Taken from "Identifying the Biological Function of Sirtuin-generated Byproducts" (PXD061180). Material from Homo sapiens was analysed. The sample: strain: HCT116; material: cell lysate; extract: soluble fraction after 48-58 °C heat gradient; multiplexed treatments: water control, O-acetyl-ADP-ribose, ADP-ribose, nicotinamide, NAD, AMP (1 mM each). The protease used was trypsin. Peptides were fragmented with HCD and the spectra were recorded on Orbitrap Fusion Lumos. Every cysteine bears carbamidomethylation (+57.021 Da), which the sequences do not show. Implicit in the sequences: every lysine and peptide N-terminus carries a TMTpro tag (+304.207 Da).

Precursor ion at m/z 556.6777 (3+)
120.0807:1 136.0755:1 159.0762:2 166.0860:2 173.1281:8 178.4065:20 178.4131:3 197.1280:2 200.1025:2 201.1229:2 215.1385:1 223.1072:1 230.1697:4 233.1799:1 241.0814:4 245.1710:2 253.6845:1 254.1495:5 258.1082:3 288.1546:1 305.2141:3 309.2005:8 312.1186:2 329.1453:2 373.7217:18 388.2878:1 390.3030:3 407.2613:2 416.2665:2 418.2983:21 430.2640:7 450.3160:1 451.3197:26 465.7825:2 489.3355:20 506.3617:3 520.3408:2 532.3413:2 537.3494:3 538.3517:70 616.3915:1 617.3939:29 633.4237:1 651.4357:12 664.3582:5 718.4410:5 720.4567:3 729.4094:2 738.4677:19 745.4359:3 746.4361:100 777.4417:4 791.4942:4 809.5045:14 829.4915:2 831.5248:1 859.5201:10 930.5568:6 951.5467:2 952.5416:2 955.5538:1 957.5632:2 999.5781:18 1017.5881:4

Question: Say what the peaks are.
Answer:
y1 451.3197
y2 538.3517
y3 651.4357
y4 738.4677
y5 809.5045
b1 418.2983
b2 489.3355
b3 617.3939
b4 746.4361
b5 859.5201
b6 930.5568
b7 1017.5881
y2-H2O 520.3408
y3-H2O 633.4237
y4-H2O 720.4567
y5-H2O 791.4942
b4-NH3 729.4094
b7-H2O 999.5781
a1 390.3030
a4 718.4410
a5 831.5248
int. AS 159.0762
int. SL-CO 173.1281
int. AQ 200.1025
int. SL 201.1229
int. QE 258.1082
int. SLS 288.1546
int. AQE 329.1453
intact tag 305.2141

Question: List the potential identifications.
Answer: IAQEIASLSK
P(correct): 99%